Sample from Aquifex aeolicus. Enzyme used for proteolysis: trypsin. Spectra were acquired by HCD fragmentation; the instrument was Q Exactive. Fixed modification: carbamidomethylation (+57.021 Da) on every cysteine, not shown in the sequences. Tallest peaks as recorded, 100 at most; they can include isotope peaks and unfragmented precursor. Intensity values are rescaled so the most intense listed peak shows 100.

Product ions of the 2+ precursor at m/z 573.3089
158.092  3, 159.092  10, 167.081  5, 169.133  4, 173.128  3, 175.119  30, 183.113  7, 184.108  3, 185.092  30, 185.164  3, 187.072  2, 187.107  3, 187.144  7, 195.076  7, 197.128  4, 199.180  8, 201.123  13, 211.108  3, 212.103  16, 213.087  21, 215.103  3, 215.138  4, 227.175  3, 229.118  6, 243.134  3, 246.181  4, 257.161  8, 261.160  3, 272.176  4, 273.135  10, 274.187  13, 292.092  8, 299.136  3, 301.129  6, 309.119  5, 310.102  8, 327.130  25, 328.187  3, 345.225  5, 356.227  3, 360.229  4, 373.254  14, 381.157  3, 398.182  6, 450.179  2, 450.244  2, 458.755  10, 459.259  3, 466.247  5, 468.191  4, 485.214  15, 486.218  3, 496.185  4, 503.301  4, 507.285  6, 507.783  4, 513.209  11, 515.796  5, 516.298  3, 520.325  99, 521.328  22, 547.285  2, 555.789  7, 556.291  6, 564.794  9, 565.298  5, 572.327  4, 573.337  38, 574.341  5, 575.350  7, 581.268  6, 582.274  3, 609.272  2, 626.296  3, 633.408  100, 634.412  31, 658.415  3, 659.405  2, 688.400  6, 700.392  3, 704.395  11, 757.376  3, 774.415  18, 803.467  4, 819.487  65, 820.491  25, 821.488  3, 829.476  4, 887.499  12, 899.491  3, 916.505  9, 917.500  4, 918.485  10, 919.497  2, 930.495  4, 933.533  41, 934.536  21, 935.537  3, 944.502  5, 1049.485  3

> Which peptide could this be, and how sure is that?
DPNWIFVVR, high, 99%

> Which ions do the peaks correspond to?
  158.092 y1-NH3
  159.092 Imm-W
  175.119 y1
  184.108 internal PN-CO
  185.092 a2
  195.076 b2-H2O
  212.103 internal PN
  213.087 b2
  257.161 y2-NH3
  261.160 internal IF
  273.135 internal NW-CO
  274.187 y2
  299.136 a3
  301.129 internal NW
  309.119 b3-H2O
  310.102 b3-NH3
  327.130 b3
  356.227 y3-NH3
  360.229 internal IFV
  373.254 y3
  398.182 internal PNW
  458.755 y7-NH3++
  459.259 y7-NH3++ isotope
  485.214 a4
  486.218 a4 isotope
  496.185 b4-NH3
  503.301 y4-NH3
  507.285 y8-NH3++
  507.783 y8-NH3++ isotope
  513.209 b4
  515.796 y8++
  516.298 y8++ isotope
  520.325 y4
  521.328 y4 isotope
  564.794 precursor-NH3++
  565.298 precursor-NH3++ isotope
  609.272 b5-NH3
  626.296 b5
  633.408 y5
  634.412 y5 isotope
  819.487 y6
  820.491 y6 isotope
  821.488 y6 2nd isotope
  916.505 y7-NH3
  917.500 y7-NH3 isotope
  933.533 y7
  934.536 y7 isotope
  935.537 y7 2nd isotope

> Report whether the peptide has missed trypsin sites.
Zero.